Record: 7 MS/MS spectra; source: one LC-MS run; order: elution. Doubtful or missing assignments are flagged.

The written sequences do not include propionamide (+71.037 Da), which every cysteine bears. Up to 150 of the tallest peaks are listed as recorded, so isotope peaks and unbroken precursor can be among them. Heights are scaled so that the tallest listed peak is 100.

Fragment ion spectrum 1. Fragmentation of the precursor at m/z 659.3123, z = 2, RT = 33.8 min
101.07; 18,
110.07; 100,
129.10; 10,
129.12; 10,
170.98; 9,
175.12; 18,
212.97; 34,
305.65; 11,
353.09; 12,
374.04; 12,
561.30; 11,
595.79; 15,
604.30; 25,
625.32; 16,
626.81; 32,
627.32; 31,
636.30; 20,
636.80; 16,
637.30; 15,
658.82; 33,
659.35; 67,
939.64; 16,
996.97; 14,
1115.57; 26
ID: unknown

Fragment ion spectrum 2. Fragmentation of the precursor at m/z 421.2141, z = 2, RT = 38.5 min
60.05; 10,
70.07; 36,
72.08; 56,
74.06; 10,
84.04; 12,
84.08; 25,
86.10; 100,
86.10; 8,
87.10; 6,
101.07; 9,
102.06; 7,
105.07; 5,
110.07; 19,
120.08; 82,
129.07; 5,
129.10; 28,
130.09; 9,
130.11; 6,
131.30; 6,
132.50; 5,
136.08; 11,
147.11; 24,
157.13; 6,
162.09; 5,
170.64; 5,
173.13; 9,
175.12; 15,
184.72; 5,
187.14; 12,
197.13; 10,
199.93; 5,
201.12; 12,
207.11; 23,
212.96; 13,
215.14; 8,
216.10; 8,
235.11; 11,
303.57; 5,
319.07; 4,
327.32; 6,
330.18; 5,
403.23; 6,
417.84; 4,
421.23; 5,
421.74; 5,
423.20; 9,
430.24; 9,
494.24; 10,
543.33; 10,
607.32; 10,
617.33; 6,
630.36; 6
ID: FSLATM[Oxidation]R 0.50
Peak annotations:
86.10 → L/I immonium
120.08 → F immonium
207.11 → a2
175.12 → y1
235.11 → b2
494.24 → y4
60.05 → S immonium
543.33 → y5-CH4SO
74.06 → T immonium
607.32 → y5
423.20 → y3
430.24 → y4-CH4SO
87.10 → L/I immonium M+1
330.18 → b3-H2O

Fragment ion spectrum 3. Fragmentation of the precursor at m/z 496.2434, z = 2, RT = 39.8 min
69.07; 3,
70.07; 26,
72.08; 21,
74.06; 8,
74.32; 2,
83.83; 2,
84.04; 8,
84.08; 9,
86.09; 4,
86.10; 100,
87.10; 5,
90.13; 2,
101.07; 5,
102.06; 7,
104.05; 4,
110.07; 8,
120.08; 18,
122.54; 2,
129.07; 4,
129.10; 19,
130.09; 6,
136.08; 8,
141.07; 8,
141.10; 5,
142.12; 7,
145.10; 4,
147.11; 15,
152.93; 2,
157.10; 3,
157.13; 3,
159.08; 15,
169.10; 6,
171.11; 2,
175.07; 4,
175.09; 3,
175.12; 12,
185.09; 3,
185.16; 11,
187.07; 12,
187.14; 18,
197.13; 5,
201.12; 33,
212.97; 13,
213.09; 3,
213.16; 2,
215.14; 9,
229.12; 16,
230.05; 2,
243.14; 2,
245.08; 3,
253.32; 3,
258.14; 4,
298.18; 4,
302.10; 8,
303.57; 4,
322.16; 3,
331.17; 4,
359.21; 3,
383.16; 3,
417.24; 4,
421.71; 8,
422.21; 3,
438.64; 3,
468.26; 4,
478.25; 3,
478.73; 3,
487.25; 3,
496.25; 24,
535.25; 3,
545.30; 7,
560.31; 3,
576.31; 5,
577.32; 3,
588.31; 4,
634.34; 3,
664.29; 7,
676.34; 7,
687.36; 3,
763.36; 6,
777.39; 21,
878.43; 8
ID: DLVEMEQK 0.60
Peak annotations:
86.10 → L/I immonium
201.12 → a2
72.08 → V immonium
129.10 → y1-H2O
229.12 → b2
147.11 → y1
84.08 → K-NH3 immonium
84.04 → E-H2O immonium
102.06 → E immonium
664.29 → y5
763.36 → y6
130.09 → y1-NH3
87.10 → L/I immonium M+1
101.07 → Q immonium
104.05 → M immonium
258.14 → y2-NH3
535.25 → y4
Likely co-fragmented peptide: ITTMQLER [z=2] - y1 175.12, b2 215.14, y3 417.24, y4 545.30, y5 676.34, y6 777.39, y7 878.43

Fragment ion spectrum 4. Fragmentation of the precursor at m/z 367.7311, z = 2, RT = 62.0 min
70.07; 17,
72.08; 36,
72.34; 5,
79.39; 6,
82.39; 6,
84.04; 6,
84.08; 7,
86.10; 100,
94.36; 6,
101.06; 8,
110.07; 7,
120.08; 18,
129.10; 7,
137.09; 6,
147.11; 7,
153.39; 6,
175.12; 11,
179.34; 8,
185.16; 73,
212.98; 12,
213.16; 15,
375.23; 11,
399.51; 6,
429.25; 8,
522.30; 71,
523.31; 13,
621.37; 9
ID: unknown

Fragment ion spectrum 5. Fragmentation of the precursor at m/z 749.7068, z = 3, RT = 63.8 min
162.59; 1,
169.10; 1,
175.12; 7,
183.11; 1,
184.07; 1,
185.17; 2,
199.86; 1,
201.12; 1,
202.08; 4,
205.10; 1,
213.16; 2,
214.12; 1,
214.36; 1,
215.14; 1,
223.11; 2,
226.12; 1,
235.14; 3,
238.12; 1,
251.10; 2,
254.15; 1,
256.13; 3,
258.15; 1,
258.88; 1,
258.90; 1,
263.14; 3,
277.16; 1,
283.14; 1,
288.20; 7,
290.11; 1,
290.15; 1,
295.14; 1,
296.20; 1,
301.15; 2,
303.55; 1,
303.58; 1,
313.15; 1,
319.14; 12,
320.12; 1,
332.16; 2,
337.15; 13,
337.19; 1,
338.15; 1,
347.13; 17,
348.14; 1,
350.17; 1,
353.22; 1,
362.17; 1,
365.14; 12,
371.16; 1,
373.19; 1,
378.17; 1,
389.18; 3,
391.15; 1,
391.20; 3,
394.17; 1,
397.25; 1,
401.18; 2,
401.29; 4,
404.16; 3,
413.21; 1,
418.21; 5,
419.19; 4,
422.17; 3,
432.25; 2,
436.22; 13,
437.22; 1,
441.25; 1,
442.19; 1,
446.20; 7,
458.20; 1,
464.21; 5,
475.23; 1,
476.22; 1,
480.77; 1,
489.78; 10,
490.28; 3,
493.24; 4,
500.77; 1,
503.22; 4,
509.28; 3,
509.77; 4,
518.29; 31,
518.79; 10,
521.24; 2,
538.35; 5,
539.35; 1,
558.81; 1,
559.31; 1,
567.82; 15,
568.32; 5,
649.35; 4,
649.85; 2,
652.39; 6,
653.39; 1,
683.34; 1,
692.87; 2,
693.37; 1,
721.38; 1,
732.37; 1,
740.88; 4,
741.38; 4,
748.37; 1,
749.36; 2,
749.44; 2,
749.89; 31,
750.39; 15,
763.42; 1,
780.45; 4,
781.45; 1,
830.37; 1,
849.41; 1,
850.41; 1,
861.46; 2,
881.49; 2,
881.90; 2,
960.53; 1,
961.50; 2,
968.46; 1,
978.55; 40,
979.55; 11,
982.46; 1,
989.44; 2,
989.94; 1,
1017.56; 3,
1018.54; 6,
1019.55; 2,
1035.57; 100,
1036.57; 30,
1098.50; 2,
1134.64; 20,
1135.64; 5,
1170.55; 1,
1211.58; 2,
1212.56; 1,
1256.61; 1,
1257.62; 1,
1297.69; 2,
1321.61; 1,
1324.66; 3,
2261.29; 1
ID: none found

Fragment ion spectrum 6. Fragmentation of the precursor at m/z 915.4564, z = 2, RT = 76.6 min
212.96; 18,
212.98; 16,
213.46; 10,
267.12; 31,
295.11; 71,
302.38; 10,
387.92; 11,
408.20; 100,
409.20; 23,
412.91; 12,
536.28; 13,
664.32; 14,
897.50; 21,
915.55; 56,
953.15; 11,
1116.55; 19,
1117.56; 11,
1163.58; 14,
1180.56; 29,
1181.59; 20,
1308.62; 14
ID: no peptide assigned

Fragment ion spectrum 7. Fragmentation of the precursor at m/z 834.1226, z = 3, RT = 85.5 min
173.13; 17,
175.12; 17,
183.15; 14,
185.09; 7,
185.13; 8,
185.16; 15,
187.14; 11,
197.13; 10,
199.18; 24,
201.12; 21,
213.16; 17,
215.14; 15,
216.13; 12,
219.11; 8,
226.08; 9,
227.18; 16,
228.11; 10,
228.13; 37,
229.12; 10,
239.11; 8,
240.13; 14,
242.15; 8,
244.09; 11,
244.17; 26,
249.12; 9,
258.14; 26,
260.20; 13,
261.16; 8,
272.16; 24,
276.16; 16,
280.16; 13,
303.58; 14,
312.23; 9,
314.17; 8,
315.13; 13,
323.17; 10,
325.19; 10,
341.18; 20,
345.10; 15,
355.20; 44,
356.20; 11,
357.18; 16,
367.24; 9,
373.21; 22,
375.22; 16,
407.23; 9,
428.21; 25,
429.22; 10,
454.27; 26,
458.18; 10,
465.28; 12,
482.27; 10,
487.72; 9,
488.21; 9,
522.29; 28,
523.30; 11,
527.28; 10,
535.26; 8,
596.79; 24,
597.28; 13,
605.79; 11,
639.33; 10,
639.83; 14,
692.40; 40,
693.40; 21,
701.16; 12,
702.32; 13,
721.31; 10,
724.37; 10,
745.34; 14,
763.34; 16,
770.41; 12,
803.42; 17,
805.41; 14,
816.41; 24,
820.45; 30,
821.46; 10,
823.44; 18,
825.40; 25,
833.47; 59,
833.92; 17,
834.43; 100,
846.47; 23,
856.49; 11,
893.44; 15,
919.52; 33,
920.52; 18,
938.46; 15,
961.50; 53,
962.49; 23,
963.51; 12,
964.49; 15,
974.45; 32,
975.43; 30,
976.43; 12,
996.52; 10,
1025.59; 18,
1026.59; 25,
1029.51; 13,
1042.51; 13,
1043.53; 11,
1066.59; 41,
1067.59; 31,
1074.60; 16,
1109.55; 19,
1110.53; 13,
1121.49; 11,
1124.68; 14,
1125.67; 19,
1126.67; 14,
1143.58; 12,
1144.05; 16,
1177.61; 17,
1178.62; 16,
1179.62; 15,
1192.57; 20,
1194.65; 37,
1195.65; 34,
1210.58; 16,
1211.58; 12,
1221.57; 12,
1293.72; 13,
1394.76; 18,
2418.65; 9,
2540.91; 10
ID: not identified
Some peaks fit a peptide that may have been co-isolated: SALTVQFVQGIFVEK [z=2] - b3 272.16, y2 276.16, b4 373.21, y3 375.22, y4 522.29, y6 692.40, y7 820.45, y8 919.52, y9 1066.59, y10 1194.65, y11 1293.72

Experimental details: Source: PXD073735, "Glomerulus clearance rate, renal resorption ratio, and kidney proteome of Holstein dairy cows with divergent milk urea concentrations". The origin of the sample is Bos taurus. Sample details: strain: German Holstein; material: kidney cortex and medulla; medium: total mixed ration, 15% crude protein. The protease here was trypsin. Instrument used: Q Exactive HF.